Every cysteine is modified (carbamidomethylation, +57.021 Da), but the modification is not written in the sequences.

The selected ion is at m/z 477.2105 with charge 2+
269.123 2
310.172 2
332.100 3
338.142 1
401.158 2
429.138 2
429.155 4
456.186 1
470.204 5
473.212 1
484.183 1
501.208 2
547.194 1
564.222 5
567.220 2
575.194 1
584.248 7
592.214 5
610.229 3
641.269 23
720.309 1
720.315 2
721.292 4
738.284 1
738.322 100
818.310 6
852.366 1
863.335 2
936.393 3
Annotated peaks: {"310.172": "y2", "470.204": "y3", "584.248": "y4", "641.269": "y5", "738.322": "y6", "852.366": "y7", "567.220": "y4-NH3", "721.292": "y6-NH3", "269.123": "NPG internal", "332.100": "GNC internal", "429.155": "PGNC internal", "592.214": "PGNCY internal"}
Peptide: TNPGNCYK 99%
Explained intensity: 80%; Protein match: TonB-dependent receptor (CCNA_00210, A0A0H3C4Q2); Location: 292-299; Taxon: Caulobacter vibrioides; Precursor neutral mass: 952.406 Da; Termini: one end was not made by the enzyme; Order not shown by the fragments: Y7-K8

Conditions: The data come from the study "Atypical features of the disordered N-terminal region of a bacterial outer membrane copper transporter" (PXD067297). Sample: Caulobacter vibrioides NA1000. The protease used was trypsin. The spectra were recorded on timsTOF Pro.